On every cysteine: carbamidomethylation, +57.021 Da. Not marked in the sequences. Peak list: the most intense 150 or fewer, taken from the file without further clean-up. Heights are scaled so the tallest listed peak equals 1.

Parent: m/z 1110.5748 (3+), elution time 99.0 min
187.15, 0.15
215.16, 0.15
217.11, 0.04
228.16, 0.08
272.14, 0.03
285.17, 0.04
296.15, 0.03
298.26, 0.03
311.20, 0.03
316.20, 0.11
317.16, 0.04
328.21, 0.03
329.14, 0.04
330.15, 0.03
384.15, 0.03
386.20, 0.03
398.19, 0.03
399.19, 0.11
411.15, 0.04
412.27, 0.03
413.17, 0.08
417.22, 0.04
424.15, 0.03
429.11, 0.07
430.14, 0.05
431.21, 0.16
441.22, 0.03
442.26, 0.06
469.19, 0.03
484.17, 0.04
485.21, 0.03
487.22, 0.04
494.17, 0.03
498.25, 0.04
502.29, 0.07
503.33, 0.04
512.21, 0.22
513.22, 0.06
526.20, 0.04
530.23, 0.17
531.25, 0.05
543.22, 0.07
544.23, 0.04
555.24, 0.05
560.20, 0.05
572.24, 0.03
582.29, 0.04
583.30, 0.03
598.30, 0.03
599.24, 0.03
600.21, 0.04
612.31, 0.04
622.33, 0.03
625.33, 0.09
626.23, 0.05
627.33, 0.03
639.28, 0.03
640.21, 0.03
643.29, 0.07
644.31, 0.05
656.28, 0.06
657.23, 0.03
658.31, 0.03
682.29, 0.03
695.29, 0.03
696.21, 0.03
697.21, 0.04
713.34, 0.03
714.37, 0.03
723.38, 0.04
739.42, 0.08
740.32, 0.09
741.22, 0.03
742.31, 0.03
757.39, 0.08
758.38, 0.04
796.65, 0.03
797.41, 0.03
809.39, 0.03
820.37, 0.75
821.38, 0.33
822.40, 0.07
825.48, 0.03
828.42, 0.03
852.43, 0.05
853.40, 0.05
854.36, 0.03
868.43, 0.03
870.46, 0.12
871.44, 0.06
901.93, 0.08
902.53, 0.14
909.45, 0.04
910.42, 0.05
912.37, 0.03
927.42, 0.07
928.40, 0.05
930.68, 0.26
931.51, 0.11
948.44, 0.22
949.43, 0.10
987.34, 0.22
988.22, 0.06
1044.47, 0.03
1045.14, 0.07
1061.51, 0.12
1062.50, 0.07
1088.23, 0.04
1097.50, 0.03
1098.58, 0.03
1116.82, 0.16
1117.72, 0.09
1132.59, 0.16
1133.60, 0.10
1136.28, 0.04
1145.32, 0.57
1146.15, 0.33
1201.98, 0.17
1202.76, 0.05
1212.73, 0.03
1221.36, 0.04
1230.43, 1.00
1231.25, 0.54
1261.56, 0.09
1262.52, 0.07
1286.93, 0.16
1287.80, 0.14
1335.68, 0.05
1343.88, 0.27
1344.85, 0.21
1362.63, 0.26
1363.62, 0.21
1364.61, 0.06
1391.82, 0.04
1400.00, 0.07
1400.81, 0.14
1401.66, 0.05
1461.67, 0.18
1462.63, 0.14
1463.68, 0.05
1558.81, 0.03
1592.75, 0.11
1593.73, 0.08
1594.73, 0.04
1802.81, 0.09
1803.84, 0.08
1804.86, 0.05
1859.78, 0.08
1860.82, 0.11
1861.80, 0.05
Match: no confident match
Observed mass: 3328.703 Da

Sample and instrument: Species: Homo sapiens. Proteins were proteolysed with trypsin. Fragment spectra were generated by HCD and measured on Orbitrap Fusion Lumos. Low-resolution MS/MS; allow 0.5 m/z on fragment masses.